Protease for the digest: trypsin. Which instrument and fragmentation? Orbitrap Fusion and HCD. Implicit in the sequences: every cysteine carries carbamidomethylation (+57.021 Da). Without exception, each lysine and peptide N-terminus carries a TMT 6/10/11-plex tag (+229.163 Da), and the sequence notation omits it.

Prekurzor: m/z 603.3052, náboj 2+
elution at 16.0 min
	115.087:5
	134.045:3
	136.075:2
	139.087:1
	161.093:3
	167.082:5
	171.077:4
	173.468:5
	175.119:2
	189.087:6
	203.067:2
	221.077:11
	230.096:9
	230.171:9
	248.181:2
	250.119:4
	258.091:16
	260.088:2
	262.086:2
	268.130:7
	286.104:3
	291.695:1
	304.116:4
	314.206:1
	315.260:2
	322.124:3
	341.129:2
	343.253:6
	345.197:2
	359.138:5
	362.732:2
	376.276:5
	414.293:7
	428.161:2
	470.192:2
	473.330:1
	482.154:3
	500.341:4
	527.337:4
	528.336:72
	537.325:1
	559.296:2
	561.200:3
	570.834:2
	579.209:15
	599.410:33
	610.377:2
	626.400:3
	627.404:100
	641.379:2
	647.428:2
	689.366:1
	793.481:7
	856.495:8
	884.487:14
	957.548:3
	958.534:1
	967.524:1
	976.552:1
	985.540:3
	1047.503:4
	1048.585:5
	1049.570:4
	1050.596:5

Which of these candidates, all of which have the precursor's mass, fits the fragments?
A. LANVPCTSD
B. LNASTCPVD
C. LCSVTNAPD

The answer is LANVPCTSD, option A. Matching the b and y ions to the spectrum gives 11 for A, 3 for B and 2 for C.

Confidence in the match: very strong, 99%
Explained peaks: 134.05 y1 | 161.09 int. TS-CO | 171.08 int. TS-H2O | 189.09 int. TS | 203.07 y2-H2O | 221.08 y2 | 230.10 int. PC-CO | 230.17 intact tag | 258.09 int. PC | 262.09 int. CT | 304.12 y3-H2O | 315.26 a1 | 322.12 y3 | 341.13 int. PCT-H2O | 343.25 b1 | 359.14 int. PCT | 414.29 b2 | 482.15 y4 | 500.34 a3 | 528.34 b3 | 561.20 y5-H2O | 579.21 y5 | 599.41 a4 | 610.38 b4-NH3 | 627.40 b4 | 856.50 a6 | 884.49 b6 | 967.52 b7-H2O | 985.54 b7